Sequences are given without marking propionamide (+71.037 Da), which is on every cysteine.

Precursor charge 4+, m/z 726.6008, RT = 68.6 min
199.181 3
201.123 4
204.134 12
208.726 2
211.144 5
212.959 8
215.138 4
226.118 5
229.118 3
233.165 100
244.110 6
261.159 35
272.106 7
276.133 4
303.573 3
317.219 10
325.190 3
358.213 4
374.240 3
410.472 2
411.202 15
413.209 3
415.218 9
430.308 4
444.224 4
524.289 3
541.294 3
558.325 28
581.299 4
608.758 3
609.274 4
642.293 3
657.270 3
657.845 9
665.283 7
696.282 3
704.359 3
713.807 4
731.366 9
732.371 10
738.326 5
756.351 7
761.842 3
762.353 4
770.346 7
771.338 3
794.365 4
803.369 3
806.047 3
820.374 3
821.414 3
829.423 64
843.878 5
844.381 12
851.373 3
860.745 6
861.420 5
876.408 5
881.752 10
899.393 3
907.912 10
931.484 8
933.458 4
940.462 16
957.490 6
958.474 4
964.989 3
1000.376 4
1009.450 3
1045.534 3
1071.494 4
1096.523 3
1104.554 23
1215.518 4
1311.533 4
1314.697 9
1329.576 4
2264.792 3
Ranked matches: {"FILDGWHEM(ox)DSKNPLFQPCPSLNK": 0.90}
Mods: oxidation on M9
Formula: C131H195N33O38S2
Explained intensity: 61%
Backbone bonds with an ion: 11 of 23
Ion assignments: 201.123 [internal SL], 211.144 [internal PL], 226.118 [internal QP], 229.118 [internal LD], 233.165 [a2], 244.110 [internal GW], 261.159 [b2], 272.106 [internal PC], 276.133 [internal FQ], 358.213 [internal PLF], 374.240 [b3], 415.218 [y7^2+], 541.294 [y5-17], 558.325 [y5], 657.845 [y11^2+], 665.283 [b11-18^2+], 732.371 [b6], 738.326 [b12^2+], 829.423 [y7], 843.878 [b14^2+], 881.752 [b22^3+], 940.462 [y8-17], 957.490 [y8], 1104.554 [y9], 1314.697 [y11], 1329.576 [b11-18]

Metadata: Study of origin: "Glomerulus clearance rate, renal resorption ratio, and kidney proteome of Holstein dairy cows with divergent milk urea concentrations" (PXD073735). The sample derives from Bos taurus. Sample conditions: strain: German Holstein; material: kidney cortex and medulla; medium: total mixed ration, 15% crude protein. The proteins had been digested by trypsin. Spectra from Q Exactive HF.